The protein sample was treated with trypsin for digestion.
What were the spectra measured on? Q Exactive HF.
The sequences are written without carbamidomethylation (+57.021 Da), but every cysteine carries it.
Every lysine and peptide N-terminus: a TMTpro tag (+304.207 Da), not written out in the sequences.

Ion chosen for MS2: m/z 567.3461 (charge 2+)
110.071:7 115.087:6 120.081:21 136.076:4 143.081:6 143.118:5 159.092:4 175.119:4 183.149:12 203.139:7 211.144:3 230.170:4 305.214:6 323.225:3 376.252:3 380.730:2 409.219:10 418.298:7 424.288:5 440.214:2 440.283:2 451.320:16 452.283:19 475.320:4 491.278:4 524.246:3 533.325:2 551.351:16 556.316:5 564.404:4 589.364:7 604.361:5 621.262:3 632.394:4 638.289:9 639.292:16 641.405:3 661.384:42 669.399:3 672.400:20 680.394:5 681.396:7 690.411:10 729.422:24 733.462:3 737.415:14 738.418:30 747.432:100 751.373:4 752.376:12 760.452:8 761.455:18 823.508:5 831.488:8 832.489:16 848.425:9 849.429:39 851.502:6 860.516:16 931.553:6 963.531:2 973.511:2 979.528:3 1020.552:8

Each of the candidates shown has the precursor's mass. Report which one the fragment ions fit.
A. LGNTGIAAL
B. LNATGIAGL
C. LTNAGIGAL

It's A: LGNTGIAAL. Tally of matched b and y ions: 8 for A, 2 for B and 4 for C.

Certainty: very high
Marked peaks:
y2 203.139
b1 418.298
b2 475.320
b3 589.364
b4 690.411
b5 747.432
b6 860.516
b7 931.553
b4-H2O 672.400
b5-H2O 729.422
cleaved tag 305.214